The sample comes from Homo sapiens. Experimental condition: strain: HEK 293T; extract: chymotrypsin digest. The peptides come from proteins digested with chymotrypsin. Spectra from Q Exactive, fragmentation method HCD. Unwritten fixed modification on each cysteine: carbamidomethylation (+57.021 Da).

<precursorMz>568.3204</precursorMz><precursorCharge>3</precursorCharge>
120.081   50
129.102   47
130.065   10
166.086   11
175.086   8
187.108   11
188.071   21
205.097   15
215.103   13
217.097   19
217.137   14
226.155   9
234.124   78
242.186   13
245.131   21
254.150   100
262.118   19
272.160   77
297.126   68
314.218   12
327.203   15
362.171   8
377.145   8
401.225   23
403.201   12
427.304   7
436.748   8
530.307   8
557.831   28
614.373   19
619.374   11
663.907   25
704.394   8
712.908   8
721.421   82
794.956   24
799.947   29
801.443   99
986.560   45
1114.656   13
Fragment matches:
205.097: y1 +W
704.394: y5
801.443: y6 +P
401.225: y6^2
986.560: y8 +GK
1114.656: y9 +K
557.831: y9^2
614.373: y10^2 +I
663.907: y11^2 +V
721.421: y12^2 +D
794.956: y13^2 +F
530.307: y13^3
262.118: b2 +NF
377.145: b3 +D
712.908: y12-NH3^2
234.124: a2
187.108: internal-DV-CO
215.103: internal-DV
217.137: internal-IM-CO
226.155: internal-KP
242.186: internal-IK
245.131: internal-IM
314.218: internal-KGK
362.171: internal-FDV
427.304: internal-IKGK
120.081: F immonium
Match: NFDVIKGKPVRIMW (almost certain, 99%)
PTMs: none | Calculated mass: 1701.9389 Da | Precursor error: +0.3 ppm | Bond coverage: 9 of 13 | Observed mass: 1701.939 Da | Stretches of unproven order: G7-K8, V10-M13